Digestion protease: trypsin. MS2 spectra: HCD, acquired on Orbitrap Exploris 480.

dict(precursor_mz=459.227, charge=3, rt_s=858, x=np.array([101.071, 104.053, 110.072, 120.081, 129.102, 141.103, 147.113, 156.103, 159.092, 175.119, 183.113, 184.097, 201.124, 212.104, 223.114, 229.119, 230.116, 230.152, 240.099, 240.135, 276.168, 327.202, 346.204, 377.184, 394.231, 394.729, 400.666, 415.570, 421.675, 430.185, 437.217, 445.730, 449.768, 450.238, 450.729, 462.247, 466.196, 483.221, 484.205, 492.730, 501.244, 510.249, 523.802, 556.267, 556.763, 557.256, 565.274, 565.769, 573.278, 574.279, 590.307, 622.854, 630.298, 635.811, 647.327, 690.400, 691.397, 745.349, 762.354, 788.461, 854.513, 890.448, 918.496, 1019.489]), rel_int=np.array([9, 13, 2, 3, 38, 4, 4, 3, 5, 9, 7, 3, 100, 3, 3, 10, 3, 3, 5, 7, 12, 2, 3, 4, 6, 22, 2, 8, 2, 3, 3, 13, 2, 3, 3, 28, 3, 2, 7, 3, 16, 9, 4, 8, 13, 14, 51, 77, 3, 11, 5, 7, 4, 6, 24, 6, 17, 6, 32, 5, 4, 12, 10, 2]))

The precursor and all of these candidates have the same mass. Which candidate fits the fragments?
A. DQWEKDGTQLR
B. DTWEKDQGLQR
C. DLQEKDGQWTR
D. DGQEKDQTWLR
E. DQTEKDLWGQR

C fits best.

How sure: 0.85
Competing matches: DIQEKDGQWTR (0.15)
Matched peaks for the leading candidate: imm(Q) (101.071) | imm(W) (159.092) | y1 (175.119) | a2 (201.124) | y3-NH3^2 (223.114) | b2 (229.119) | y2 (276.168) | y7-NH3^2 (437.217) | y7^2 (445.730) | y3 (462.247) | y8-H2O^2 (501.244) | y8^2 (510.249) | y9-H2O^2 (565.274) | y9-NH3^2 (565.769) | y4-NH3 (573.278) | y9^2 (574.279) | y4 (590.307) | y5-NH3 (630.298) | y5 (647.327) | y6 (762.354) | y7 (890.448) | y8 (1019.489)